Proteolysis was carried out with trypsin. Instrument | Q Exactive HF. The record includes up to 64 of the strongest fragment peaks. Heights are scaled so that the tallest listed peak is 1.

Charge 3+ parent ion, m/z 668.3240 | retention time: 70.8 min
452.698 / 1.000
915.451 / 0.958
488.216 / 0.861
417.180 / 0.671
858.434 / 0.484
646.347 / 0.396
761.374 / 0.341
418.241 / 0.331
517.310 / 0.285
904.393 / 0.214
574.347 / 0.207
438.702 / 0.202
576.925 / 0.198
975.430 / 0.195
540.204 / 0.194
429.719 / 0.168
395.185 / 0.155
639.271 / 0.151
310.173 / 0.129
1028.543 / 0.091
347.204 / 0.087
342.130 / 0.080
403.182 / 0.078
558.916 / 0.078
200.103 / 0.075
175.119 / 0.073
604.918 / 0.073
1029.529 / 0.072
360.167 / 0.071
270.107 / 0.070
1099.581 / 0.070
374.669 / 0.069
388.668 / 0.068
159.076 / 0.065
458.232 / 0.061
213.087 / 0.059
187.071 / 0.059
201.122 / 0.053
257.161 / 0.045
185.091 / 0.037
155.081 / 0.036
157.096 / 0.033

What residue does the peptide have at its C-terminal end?
R = arginine.

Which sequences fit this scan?
ADTHDVHGAALGPDEVAATR
How sure: 99%

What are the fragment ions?
155.08 [internal GP], 159.08 [a2+], 175.12 [y1+], 185.09 [internal PD-CO], 187.07 [b2+], 200.10 [internal GAA], 213.09 [internal PD], 270.11 [b3-H2O+], 342.13 [internal PDE], 347.20 [y3+], 388.67 [b7++], 417.18 [b8++], 418.24 [y4+], 429.72 [y8++], 452.70 [b9++], 458.23 [y9++], 488.22 [b10++], 517.31 [y5+], 540.20 [b5+], 639.27 [b6+], 646.35 [y6+], 761.37 [y7+], 858.43 [y8+], 904.39 [b9+], 915.45 [y9+], 975.43 [b10+], 1028.54 [y10+], 1099.58 [y11+]

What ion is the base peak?
That peak, m/z 452.698, is b9++: the first 9 residues (ADTHDVHGA), charge 2+.

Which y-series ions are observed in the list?
y1, y3, y4, y5, y6, y7, y8, y9, y10 and y11.